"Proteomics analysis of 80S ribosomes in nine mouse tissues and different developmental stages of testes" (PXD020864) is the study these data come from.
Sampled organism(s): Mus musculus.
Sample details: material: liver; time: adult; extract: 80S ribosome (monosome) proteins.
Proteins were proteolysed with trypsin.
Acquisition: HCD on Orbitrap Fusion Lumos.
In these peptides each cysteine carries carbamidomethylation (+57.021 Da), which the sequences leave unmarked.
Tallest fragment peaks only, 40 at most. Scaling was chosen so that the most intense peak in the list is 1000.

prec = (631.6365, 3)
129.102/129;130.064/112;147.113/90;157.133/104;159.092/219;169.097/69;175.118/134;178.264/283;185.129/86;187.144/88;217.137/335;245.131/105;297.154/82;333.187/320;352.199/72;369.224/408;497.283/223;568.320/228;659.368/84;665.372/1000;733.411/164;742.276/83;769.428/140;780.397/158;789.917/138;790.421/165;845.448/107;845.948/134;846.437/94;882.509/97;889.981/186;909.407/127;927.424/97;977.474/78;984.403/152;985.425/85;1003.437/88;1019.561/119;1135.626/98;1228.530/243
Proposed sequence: MLIEHDSTWDPAQPPR, probability 0.99
PTMs: none | Monoisotopic mass: 1891.8887 Da | Error: -0.5 ppm | Protein: Cytochrome P450 (Cyp2d26, A0A0R4IZY2) | Residues: 257-272 | Taxon: Mus musculus | Measured neutral mass: 1891.888 Da
Assignments: 159.092 [imm W]; 169.097 [int. PA]; 175.118 [y_1]; 217.137 [a_2]; 245.131 [b_2]; 297.154 [int. PAQ]; 333.187 [y_6++]; 352.199 [y_3-NH3]; 369.224 [y_3]; 497.283 [y_4]; 568.320 [y_5]; 665.372 [y_6]; 780.397 [y_7]; 909.407 [b_8-H2O]; 927.424 [b_8]; 1228.530 [b_10]